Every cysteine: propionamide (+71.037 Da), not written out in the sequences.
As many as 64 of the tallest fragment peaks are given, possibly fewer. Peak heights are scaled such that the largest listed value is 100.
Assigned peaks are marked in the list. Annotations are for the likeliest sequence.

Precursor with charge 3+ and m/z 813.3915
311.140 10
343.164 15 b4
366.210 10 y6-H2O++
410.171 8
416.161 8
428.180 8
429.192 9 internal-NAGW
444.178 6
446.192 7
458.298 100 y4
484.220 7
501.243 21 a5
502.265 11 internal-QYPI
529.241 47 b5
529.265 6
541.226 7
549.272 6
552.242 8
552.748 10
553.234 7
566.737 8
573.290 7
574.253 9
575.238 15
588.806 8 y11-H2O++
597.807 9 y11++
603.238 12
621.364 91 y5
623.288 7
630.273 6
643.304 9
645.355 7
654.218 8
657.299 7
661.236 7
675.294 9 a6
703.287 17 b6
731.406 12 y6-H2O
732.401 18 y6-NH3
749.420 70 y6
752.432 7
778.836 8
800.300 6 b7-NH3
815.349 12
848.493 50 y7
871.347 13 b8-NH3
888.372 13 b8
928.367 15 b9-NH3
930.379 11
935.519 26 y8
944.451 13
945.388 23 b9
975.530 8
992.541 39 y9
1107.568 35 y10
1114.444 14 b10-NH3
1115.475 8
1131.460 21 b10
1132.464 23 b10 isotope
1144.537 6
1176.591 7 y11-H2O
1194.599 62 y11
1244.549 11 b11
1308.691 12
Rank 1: GGLDWCNAGWLSDGSVQYPITK (high, 99%)
Modified residues: only the fixed ones; Error: +6.3 ppm; Explained intensity: 74%; Backbone bonds with an ion: 14 of 21; Protein's organism: Homo sapiens; Observed mass: 2437.153 Da

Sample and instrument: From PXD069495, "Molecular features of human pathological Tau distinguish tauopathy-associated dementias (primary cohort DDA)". Sample source (organism): Homo sapiens. The sample: material: cerebral cortex; clinical group: chronic traumatic encephalopathy; extract: sarkosyl-insoluble fraction. Enzyme: trypsin. Spectrometer: timsTOF Pro.